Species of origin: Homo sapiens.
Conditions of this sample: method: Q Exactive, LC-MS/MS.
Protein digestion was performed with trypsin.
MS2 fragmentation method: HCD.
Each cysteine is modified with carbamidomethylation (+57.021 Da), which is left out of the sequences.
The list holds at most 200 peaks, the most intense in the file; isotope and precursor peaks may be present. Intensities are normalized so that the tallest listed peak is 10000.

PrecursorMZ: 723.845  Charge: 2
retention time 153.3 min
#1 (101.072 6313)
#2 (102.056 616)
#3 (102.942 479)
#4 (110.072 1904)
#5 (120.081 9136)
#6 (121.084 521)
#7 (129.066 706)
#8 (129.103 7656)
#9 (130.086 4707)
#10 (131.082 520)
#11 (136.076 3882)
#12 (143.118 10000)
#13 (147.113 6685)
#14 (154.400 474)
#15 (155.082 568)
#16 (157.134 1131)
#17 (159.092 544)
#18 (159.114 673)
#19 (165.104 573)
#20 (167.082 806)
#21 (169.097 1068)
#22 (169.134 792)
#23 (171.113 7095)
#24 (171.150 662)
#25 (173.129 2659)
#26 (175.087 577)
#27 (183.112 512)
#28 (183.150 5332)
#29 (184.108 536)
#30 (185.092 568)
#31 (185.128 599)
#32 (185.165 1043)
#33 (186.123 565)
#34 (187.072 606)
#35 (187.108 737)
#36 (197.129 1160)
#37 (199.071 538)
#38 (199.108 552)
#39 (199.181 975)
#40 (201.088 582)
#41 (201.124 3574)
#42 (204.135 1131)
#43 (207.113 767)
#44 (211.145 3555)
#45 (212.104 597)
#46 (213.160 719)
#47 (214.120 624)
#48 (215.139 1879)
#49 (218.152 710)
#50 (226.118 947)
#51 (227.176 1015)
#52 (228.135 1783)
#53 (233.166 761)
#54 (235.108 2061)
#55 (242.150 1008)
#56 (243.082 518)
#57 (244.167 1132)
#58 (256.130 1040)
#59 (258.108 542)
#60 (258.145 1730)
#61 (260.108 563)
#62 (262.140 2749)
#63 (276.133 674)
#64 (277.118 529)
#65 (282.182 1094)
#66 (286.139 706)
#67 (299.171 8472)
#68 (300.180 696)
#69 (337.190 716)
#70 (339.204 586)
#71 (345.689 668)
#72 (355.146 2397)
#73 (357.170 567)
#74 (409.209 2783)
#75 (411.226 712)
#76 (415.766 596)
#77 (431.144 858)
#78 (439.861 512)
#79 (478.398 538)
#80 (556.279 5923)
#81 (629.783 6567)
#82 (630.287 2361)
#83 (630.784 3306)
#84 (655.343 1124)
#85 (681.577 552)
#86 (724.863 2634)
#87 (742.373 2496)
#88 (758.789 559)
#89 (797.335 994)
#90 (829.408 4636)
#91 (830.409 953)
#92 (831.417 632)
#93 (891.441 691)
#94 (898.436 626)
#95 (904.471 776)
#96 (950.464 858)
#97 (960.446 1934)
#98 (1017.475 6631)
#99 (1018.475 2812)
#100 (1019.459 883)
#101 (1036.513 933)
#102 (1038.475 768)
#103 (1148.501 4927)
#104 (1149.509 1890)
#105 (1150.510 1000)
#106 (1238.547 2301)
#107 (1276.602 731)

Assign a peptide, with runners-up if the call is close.
AVQMGMSSVFFN[+0.9840]K
Match probability: 99%
Alternative assignments: nothing close

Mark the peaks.
- 147.113: y1
- 262.140: y2
- 409.209: y3
- 556.279: y4
- 655.343: y5
- 742.373: y6
- 829.408: y7
- 960.446: y8
- 1017.475: y9
- 1148.501: y10
- 171.113: b2
- 299.171: b3
- 1038.475: b10
- 129.103: y1-H2O
- 130.086: y1-NH3
- 629.783: y11-H2O^2
- 143.118: a2
- 159.114: int. SV-CO
- 169.097: int. SV-H2O
- 187.108: int. SV
- 228.135: int. VQ
- 260.108: int. QM
- 101.072: Imm-Q
- 120.081: Imm-F
- 121.084: Imm-F M+1
- 630.287: y11-H2O^2 M+1
- 630.784: y11-H2O^2 M+2
- 830.409: y7 M+1
- 831.417: y7 M+2
- 1018.475: y9 M+1
- 1149.509: y10 M+1
- 1150.510: y10 M+2

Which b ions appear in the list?
b2, b3 and b10.